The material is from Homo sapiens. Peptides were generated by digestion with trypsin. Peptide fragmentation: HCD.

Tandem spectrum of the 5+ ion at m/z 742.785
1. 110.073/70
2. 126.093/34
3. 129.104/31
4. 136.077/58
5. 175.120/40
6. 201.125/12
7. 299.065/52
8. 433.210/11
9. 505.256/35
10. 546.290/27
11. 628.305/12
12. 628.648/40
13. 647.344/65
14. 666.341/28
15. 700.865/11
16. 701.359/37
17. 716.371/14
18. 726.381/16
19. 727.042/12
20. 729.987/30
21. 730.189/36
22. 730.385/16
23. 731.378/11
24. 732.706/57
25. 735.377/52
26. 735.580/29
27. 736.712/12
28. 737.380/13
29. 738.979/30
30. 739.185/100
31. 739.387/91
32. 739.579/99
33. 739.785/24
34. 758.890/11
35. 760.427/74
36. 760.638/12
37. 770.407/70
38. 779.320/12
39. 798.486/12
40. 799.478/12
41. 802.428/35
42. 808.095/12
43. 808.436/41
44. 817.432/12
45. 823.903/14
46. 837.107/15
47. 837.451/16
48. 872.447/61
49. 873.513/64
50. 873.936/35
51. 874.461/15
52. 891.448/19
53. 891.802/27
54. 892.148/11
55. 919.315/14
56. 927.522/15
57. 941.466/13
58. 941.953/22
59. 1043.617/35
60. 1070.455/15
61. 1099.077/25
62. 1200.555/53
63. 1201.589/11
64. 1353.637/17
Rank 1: QGKMLLHTEYSLLSLLHTQDGVVHHHGLFQDR
Estimated confidence: probable
Could also be: n/a
Theoretical neutral mass: 3708.8947 Da; Matched intensity: 40%; Cleavages seen: 12 of 31; Organism: Homo sapiens; Neutral mass: 3708.889 Da
Peak identities:
110.073 → H immonium
136.077 → Y immonium
175.120 → y1
505.256 → y8^2+
628.305 → y16^3+
701.359 → b12^2+
732.706 → y19^3+
735.377 → y6
739.185 → prec-H2O^5+
739.387 → prec-NH3^5+
770.407 → b20^3+
808.095 → y21^3+
808.436 → b7
837.107 → y22^3+
872.447 → y7
891.448 → y23^3+
941.953 → y16^2+
1201.589 → b10